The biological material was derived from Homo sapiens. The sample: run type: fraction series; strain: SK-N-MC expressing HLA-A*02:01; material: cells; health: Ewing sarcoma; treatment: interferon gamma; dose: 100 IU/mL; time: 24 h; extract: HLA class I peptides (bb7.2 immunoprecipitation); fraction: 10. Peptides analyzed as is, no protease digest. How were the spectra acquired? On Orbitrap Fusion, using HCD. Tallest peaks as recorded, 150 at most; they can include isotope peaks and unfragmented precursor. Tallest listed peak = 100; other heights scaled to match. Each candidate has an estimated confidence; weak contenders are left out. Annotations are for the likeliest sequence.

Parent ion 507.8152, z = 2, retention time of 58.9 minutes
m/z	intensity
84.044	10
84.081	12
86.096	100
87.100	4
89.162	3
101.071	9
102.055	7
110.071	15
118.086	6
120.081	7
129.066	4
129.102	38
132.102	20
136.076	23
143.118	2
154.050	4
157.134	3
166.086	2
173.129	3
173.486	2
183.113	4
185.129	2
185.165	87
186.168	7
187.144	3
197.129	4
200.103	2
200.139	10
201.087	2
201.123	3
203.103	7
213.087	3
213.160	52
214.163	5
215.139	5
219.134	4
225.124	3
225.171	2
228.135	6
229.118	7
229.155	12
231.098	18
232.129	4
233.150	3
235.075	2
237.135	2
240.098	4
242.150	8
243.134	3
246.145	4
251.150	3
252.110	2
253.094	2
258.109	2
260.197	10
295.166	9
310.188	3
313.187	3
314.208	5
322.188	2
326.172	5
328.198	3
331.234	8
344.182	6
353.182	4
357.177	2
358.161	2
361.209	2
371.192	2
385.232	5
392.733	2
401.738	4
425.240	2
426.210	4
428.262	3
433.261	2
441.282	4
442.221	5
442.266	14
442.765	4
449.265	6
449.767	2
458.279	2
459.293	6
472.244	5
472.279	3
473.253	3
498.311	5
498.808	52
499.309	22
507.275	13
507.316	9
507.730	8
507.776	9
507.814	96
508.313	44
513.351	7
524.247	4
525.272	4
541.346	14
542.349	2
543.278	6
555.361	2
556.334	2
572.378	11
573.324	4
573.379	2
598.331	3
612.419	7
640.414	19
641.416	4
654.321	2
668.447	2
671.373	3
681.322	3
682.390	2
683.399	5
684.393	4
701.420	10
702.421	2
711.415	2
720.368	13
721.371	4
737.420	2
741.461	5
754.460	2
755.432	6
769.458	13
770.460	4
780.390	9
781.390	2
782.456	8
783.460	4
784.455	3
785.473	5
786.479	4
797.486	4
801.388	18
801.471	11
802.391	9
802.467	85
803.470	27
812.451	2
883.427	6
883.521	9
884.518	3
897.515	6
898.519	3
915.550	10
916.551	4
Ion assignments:
ion	m/z
y1 +I	132.102
y2 +K	260.197
y3 +A	331.234
y4 +Q	459.293
y5 +L	572.378
y6 +E	701.420
y7 +T	802.467
y7++	401.738
y8 +L	915.550
y8++	458.279
b2 +VL	213.160
b3 +T	314.208
b5 +EL	556.334
b6 +Q	684.393
b7 +A	755.432
b8 +K	883.521
b8++	442.266
y4-H2O	441.282
y7-H2O++	392.733
b4-H2O	425.240
b7-H2O	737.420
b8-H2O++	433.261
a2	185.165
parent-H2O++	498.808
parent++	507.814
internal LT-CO	187.144
internal LT-H2O	197.129
internal QA	200.103
internal AK	200.139
internal TE-CO	203.103
internal TE-H2O	213.087
internal LT	215.139
internal EL-H2O	225.124
internal TE	231.098
internal LQ	242.150
internal EL	243.134
internal LQA	313.187
internal LTE-H2O	326.172
internal QAK	328.198
internal LTE	344.182
internal ELQ-H2O	353.182
internal ELQ	371.192
internal TELQ	472.244
immonium E-H2O	84.044
immonium K-NH3	84.081
immonium L/I	86.096
immonium Q	101.071
immonium E	102.055
immonium L/I M+1	87.100
a2 M+1	186.168
b2 M+1	214.163
b8++ M+1	442.765
parent-H2O++ M+1	499.309
parent++ M+1	508.313
y5 M+1	573.379
y6 M+1	702.421
y7 M+1	803.470
b8 M+1	884.518
y8 M+1	916.551
Best hit: VLTELQAKI
Confidence: 0.99
Modifications: none | Formula: C46H83N11O14 | Intensity explained: 63% | Bonds covered: 8 of 8 | Precursor neutral mass: 1013.616 Da